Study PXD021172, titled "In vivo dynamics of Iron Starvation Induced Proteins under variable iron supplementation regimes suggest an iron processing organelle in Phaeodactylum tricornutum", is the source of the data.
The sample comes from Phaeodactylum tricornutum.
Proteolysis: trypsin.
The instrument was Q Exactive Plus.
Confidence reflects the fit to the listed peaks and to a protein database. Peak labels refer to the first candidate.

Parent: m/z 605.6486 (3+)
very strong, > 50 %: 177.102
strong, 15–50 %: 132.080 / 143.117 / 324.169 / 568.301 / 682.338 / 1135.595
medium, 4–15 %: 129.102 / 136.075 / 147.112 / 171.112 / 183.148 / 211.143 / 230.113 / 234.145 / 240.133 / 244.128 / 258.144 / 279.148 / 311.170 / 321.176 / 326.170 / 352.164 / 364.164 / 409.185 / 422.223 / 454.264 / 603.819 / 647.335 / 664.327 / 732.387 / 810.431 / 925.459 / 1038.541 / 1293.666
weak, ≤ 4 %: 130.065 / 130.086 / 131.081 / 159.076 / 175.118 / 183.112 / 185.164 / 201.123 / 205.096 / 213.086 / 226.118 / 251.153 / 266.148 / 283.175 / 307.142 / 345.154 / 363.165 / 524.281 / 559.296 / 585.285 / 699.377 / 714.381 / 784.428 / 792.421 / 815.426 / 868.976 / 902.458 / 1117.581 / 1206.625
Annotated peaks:
147.112: y1+ +K
234.145: y2+ +S
321.176: y3+ +S
422.223: y4+ +T
585.285: y5+ +Y
682.338: y6+ +P
810.431: y7+ +K
925.459: y8+ +D
1038.541: y9+ +L
1135.595: y10+ +P
568.301: y10++
1206.625: y11+ +A
603.819: y11++
1293.666: y12+ +S
647.335: y12++
732.387: y14++ +GI
205.096: b1+ +(+57.02)-F
352.164: b2+ +F
409.185: b3+ +G
129.102: y1-H2O+
130.086: y1-NH3+
664.327: y6-H2O+
792.421: y7-H2O+
1117.581: y10-H2O+
559.296: y10-H2O++
177.102: a1+
324.169: a2+
131.081: SA-CO internal
143.117: GI-CO internal
159.076: SA internal
171.112: GI internal
183.112: IS-H2O internal
183.148: PL-CO internal
201.123: IS internal
211.143: PL internal
240.133: GIS-H2O internal
244.128: DK internal
258.144: GIS internal
326.170: PLD internal
454.264: PLDK internal
714.381: PLDKPY internal
136.075: Imm-Y
Rank 1: (+57.02)-FFGISAPLDKPYTSSK, highly likely, 85%
Formula: C85H127N19O25; Species: Phaeodactylum tricornutum; Precursor neutral mass: 1813.924 Da